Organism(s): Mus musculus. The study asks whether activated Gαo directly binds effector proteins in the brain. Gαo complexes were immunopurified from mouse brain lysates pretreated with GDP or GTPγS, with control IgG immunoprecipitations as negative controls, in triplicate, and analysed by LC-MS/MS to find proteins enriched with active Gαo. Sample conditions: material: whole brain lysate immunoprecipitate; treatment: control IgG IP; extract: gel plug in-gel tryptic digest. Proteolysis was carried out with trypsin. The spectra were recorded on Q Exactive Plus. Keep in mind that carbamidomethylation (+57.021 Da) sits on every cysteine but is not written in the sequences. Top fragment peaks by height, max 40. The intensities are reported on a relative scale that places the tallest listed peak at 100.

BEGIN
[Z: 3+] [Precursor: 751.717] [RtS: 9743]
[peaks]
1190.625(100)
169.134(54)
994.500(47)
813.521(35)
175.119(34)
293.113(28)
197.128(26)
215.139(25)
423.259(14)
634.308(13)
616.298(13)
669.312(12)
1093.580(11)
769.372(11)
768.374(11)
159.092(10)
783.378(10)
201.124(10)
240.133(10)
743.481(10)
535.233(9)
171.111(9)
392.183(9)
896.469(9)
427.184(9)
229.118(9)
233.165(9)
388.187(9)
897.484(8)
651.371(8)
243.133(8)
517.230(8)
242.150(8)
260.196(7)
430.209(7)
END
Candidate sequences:
* ELYEVLGCVPVDDLEVYLK (confidence 0.99)
Elemental formula: C103H161N21O33S
Calculated monoisotopic mass: 2252.1286 Da
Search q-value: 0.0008
Neutral mass: 2252.129 Da
Order taken from the database: E1-L2, Y3-E4, L6-V9, D12-L14, E15-V16, L18-K19
Peaks accounted for:
260.196,y2
423.259,y3
651.371,y5
994.500,y8
1093.580,y9
1190.625,y10
243.133,b2
535.233,b4
634.308,b5
388.187,b3-H2O
517.230,b4-H2O
616.298,b5-H2O
215.139,a2
169.134,internal-VP-CO
171.111,internal-LG
197.128,internal-VP
201.124,internal-EV-CO
229.118,internal-EV
293.113,internal-YE
392.183,internal-YEV
427.184,internal-PVDD
430.209,internal-VLGC
669.312,internal-PVDDLE